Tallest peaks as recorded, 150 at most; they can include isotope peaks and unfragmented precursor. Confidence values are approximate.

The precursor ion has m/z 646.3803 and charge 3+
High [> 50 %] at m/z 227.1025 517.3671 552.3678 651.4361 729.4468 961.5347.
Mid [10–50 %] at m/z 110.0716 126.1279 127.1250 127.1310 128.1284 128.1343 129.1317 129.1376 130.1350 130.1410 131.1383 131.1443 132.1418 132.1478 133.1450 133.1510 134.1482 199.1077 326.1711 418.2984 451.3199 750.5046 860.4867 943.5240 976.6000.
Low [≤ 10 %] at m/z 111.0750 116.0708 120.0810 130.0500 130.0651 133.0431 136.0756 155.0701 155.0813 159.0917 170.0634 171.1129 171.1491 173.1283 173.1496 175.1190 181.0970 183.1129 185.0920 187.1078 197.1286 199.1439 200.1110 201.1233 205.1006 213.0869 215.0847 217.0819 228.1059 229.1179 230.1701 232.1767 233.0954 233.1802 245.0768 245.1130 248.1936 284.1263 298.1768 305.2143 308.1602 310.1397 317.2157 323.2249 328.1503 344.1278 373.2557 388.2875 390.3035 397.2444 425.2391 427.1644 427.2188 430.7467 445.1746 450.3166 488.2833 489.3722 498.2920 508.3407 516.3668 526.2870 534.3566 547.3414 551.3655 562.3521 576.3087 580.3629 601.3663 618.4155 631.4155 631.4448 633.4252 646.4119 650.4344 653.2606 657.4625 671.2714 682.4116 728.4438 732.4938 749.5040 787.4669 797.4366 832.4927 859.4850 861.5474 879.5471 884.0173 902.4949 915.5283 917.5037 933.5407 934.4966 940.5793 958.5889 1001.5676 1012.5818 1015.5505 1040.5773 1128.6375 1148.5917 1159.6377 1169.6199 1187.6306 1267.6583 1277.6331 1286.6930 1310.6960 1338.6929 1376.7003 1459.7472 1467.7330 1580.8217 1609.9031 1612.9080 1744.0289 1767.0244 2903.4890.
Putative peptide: [TMTpro]-LVPDMTPEVVTK[TMTpro] - 99%
Mods: a TMTpro tag on the N-terminus and a TMTpro tag on K12
Calculated monoisotopic mass: 1936.1200 Da
Precursor mass error: -0.5 ppm
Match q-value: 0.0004
From protein: Cytosolic non-specific dipeptidase (CNDP2, A0A9F2RA17)
Explained peaks: 126.1279 (reporter ion) | 127.1250 (reporter ion) | 127.1310 (reporter ion) | 128.1284 (reporter ion) | 128.1343 (reporter ion) | 129.1317 (reporter ion) | 129.1376 (reporter ion) | 130.1350 (reporter ion) | 130.1410 (reporter ion) | 131.1383 (reporter ion) | 131.1443 (reporter ion) | 132.1418 (reporter ion) | 132.1478 (reporter ion) | 133.1450 (reporter ion) | 133.1510 (reporter ion) | 134.1482 (reporter ion) | 171.1129 (internal TP-CO) | 171.1491 (internal VV-CO) | 173.1283 (internal VT-CO) | 181.0970 (internal TP-H2O) | 183.1129 (internal VT-H2O) | 185.0920 (internal PD-CO) | 197.1286 (internal VP) | 199.1077 (internal TP) | 199.1439 (internal VV) | 200.1110 (internal TP isotope) | 201.1233 (internal VT) | 205.1006 (internal MT-CO) | 213.0869 (internal PD) | 215.0847 (internal MT-H2O) | 227.1025 (internal PE) | 228.1059 (internal PE isotope) | 229.1179 (internal EV) | 233.0954 (internal MT) | 305.2143 (whole tag) | 308.1602 (internal PEV-H2O) | 310.1397 (internal TPE-H2O) | 317.2157 (y3-H2O++) | 326.1711 (internal PEV) | 328.1503 (internal TPE) | 344.1278 (internal PDM) | 390.3035 (a1+) | 418.2984 (b1+) | 425.2391 (internal PEVV) | 427.2188 (internal TPEV) | 445.1746 (internal PDMT) | 451.3199 (y1+) | 489.3722 (a2+) | 517.3671 (b2+) | 526.2870 (internal PEVVT) | 534.3566 (y2-H2O+) | 552.3678 (y2+) | 633.4252 (y3-H2O+) | 651.4361 (y3+) | 671.2714 (internal PDMTPE) | 729.4468 (b4+) | 732.4938 (y4-H2O+) | 750.5046 (y4+) | 832.4927 (a5+) | 860.4867 (b5+) | 879.5471 (y5+) | 933.5407 (a6+) | 943.5240 (b6-H2O+) | 958.5889 (y6-H2O+) | 961.5347 (b6+) | 976.6000 (y6+) | 1040.5773 (b7-H2O+) | 1159.6377 (a8+) | 1169.6199 (b8-H2O+) | 1187.6306 (b8+) | 1286.6930 (b9+)

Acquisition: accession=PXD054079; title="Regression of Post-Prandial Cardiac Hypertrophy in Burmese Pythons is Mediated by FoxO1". The sample is from Python bivittatus. Conditions of this sample: material: heart ventricle tissue; mixed: pooled feeding timepoints (TMT multiplex). The digestion used trypsin. What were the spectra measured on? Q Exactive HF-X. Fragments with a clear isotope pattern were recalculated as singly charged ions.